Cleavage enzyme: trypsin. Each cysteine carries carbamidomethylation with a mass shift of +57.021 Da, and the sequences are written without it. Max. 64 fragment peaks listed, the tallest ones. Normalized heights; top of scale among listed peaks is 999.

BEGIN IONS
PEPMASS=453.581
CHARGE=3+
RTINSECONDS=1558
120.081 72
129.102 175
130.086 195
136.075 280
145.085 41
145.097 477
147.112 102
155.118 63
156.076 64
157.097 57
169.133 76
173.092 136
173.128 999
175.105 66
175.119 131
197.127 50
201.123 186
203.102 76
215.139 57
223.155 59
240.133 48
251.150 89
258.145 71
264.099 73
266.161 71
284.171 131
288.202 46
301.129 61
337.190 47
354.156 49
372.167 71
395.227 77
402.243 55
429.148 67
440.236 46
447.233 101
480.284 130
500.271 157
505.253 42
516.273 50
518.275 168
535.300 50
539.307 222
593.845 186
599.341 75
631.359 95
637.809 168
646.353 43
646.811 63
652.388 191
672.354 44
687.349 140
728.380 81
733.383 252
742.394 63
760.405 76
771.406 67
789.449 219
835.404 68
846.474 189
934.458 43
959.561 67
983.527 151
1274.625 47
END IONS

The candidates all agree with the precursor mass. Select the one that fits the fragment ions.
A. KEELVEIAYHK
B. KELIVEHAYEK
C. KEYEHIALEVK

KEELVEIAYHK, candidate A. Tally of matched b and y ions: 10 for A, 2 for B and 2 for C.

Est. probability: 99%
What each peak is:
136.075,immonium Y
130.086,y1-NH3
129.102,y1-H2O
518.275,y4
500.271,b4
284.171,y2
147.112,y1
447.233,y3
631.359,y5
728.380,b6
760.405,y6
599.341,b5
266.161,y2-H2O
372.167,internal AYH
258.145,b2
742.394,y6-H2O
240.133,b2-H2O
Further peaks fit a co-eluting peptide: TAGGIGLHIHNIR [z=3] - b2 173.092, y1 175.119, y2 288.202, y3 402.243, y4 539.307, y5 652.388, y6 789.449